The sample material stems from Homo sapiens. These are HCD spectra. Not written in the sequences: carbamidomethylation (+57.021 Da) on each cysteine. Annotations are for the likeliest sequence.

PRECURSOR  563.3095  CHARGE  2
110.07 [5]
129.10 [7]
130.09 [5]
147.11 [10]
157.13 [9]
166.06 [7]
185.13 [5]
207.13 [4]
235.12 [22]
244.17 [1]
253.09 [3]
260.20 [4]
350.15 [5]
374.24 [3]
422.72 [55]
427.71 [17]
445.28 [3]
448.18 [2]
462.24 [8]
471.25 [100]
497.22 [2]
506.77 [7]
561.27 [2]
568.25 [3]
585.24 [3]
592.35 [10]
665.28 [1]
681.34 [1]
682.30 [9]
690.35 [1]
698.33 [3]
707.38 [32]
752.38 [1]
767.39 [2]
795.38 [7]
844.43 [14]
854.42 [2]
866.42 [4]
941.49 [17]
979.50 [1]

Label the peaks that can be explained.
147.11 is y1 | 260.20 is y2 | 374.24 is y3 | 445.28 is y4 | 592.35 is y5 | 707.38 is y6 | 844.43 is y7 | 422.72 is y7²⁺ | 941.49 is y8 | 471.25 is y8²⁺ | 506.77 is y9²⁺ | 185.13 is b2 | 681.34 is b6 | 752.38 is b7 | 866.42 is b8 | 979.50 is b9 | 129.10 is y1-H2O | 130.09 is y1-NH3 | 690.35 is y6-NH3 | 462.24 is y8-H2O²⁺ | 157.13 is a2 | 207.13 is int(PH-CO) | 235.12 is int(PH) | 253.09 is int(HD) | 350.15 is int(PHD) | 448.18 is int(DFAN) | 497.22 is int(PHDF) | 568.25 is int(PHDFA) | 682.30 is int(PHDFAN) | 110.07 is immonium H

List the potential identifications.
1. LAPHDFANIK	99%

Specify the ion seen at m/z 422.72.
At m/z 422.72 the ion is y7²⁺, which denotes the last 7 residues (HDFANIK), charge 2+.

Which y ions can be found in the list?
y1, y2, y3, y4, y5, y6, y7, y8 and y9.

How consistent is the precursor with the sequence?
Theoretical m/z = 563.3062, thus error = +5.9 ppm.

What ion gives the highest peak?
m/z 471.25 represents y8²⁺, namely the last 8 residues (PHDFANIK), charge 2+.